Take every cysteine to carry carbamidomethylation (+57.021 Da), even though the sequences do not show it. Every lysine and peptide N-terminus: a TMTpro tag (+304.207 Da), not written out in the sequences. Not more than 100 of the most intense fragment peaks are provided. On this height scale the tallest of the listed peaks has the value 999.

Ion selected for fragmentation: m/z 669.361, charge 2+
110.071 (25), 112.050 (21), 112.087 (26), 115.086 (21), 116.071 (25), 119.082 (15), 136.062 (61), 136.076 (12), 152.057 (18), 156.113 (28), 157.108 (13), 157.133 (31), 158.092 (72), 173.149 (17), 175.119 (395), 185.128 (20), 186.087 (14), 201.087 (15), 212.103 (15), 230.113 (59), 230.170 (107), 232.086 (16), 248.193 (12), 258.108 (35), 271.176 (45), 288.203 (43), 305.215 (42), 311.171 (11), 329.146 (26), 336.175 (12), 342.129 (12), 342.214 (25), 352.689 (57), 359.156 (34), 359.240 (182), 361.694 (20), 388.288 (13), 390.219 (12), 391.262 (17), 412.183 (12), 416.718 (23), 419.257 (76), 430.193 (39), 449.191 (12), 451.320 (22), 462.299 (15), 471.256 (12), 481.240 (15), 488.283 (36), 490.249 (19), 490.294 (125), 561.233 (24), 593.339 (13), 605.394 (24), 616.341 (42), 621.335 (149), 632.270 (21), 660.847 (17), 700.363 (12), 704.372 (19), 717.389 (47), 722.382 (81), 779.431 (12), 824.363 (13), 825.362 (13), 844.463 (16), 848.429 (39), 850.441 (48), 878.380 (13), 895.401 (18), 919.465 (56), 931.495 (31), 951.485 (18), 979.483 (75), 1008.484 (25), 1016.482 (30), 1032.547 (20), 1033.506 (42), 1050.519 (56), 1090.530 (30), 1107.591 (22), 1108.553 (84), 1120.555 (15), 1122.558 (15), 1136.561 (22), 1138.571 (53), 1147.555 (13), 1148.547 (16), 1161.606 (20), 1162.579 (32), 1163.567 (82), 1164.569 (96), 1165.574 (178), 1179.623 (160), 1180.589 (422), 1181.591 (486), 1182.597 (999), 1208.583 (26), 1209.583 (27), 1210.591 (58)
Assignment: NAMTQEAIR [99%]
PTMs: only the fixed ones
Molecular formula: C49[13C]7H97N15[15N]2O18S
Monoisotopic mass: 1336.7094 Da
Explained intensity: 32%
Backbone bonds with an ion: 8 of 8
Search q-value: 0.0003
Species: Homo sapiens
Measured neutral mass: 1336.707 Da
Annotated peaks: 175.119 -> y1, 359.240 -> y3, 621.335 -> b3, 490.294 -> b2, 722.382 -> b4, 419.257 -> b1, 979.483 -> b6, 158.092 -> y1-NH3, 1050.519 -> b7, 919.465 -> y8, 850.441 -> b5, 717.389 -> y6, 271.176 -> y2-NH3, 288.203 -> y2, 616.341 -> y5, 305.215 -> cleaved tag, 848.429 -> y7, 430.193 -> internal TQEA, 488.283 -> y4, 359.156 -> internal TQE, 112.087 -> immonium R-NH3, 329.146 -> internal QEA, 342.214 -> y3-NH3, 704.372 -> b4-H2O, 951.485 -> a6, 391.262 -> a1, 660.847 -> precursor-NH3²⁺, 462.299 -> a2, 593.339 -> a3, 157.108 -> y1-H2O, 471.256 -> y4-NH3, 700.363 -> y6-NH3

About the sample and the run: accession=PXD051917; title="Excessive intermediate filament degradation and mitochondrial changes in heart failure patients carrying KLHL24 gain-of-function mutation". The origin of the sample is Homo sapiens. Cleavage enzyme: trypsin. The instrument was Orbitrap Exploris 480, and the fragmentation method was HCD.